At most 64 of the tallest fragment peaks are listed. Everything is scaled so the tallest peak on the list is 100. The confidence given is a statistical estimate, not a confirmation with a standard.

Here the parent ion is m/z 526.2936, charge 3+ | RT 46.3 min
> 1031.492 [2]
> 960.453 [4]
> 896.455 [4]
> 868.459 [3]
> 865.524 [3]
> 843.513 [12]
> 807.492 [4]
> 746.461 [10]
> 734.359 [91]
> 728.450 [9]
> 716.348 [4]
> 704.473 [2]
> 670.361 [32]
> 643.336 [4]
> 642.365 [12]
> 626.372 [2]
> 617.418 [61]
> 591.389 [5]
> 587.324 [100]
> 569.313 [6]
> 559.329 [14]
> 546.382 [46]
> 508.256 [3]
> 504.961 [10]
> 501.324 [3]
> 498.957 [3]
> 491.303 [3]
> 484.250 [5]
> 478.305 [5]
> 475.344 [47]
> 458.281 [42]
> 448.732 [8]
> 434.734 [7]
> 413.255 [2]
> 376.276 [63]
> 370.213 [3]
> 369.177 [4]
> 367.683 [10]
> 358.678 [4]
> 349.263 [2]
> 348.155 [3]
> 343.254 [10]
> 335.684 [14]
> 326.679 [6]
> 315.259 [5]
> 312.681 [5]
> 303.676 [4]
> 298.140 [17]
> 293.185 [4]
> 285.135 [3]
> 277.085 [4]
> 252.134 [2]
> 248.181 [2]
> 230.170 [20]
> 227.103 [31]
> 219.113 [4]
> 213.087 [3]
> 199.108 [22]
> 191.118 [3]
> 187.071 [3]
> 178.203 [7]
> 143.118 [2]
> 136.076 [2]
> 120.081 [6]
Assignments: [(376.276, "y1 +K(+229.16)"), (475.344, "y2 +V"), (546.382, "y3 +A"), (617.418, "y4 +A"), (746.461, "y5 +E"), (843.513, "y6 +P"), (343.254, "b1 +(+229.16)-I"), (458.281, "b2 +D"), (587.324, "b3 +E"), (734.359, "b4 +M(+15.99)"), (960.453, "b6 +PE"), (1031.492, "b7 +A"), (728.450, "y5-H2O"), (413.255, "y6-H2O 2+"), (569.313, "b3-H2O"), (670.361, "b4-CH4SO"), (716.348, "b4-H2O"), (896.455, "b6-CH4SO"), (315.259, "a1"), (559.329, "a3"), (504.961, "parent-CH4SO 3+"), (199.108, "PE-CO internal"), (227.103, "PE internal"), (277.085, "EM(+15.99) internal"), (298.140, "PEA internal"), (369.177, "PEAA internal"), (230.170, "intact tag")]
Peptide candidates: {"(+229.16)-IDEM(+15.99)PEAAVK(+229.16)": "99%"}
Error: +0.4 ppm
Share of listed intensity explained: 80%
Backbone bonds with an ion: 9 of 9
Protein: Hepatoma-derived growth factor (Hdgf, P51859)
Residues: 30-39
Neutral mass: 1575.859 Da
Order taken from the database: none

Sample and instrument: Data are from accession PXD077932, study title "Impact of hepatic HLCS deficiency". Sample from Mus musculus. Liver lysed in 8 M urea/TEAB, digested with LysC and trypsin, TMT 10-plex labelled, basic pH reverse-phase fractionation into 24 fractions, each run 2 h on Easy nLC 1200 with Orbitrap Fusion Lumos, HCD MS2. Sample details: run type: fraction series; material: liver; genotype: Hlcs floxed; time: 24 h fasted; tmt mix: eGFP-injected control and iCre-injected Hlcs liver knockout; fraction: 18. Digestion: trypsin. The spectra come from Orbitrap Fusion Lumos, and fragmentation was by HCD.